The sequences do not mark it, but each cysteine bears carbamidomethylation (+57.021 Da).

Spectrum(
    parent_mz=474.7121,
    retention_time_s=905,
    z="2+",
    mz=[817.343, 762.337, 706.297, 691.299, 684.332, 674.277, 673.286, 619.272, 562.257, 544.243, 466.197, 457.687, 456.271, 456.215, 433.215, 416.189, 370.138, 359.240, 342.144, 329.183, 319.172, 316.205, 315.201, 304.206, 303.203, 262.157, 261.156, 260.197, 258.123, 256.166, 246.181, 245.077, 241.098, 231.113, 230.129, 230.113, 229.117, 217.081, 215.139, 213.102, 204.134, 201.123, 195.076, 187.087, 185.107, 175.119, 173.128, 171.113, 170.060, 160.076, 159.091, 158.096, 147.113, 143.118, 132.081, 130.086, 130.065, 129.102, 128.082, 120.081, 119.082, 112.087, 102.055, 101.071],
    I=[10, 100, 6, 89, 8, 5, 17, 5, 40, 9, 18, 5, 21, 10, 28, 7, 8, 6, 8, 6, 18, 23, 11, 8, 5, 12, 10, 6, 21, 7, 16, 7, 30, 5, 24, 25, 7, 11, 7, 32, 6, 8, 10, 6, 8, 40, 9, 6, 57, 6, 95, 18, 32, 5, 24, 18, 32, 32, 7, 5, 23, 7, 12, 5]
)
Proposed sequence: WAEENGSR
How sure: secure, 99%
Explained intensity: 46%
Assigned peaks: y7 (762.34); imm. W (159.09); y6 (691.30); y1 (175.12); y5 (562.26); y4 (433.22); a2 (230.13); b2 (258.12); prec-NH3^2 (466.20); y3 (319.17); y6-H2O (673.29); imm. E (102.06); y5-H2O (544.24); y4-NH3 (416.19); imm. R-NH3 (112.09); y6-NH3 (674.28)

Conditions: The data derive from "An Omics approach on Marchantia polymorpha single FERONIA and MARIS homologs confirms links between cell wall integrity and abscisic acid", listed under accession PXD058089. Material from Marchantia polymorpha was analysed. Conditions of this sample: run type: fraction series; material: thallus with rhizoids; pooled conditions: Tak-1, Tak-2, Mpfer-1, Mpmri-1; extract: strong cation exchange fractionation; fraction: SCX fraction 5. Digest: trypsin. How were the spectra acquired? On Q Exactive Plus, using HCD.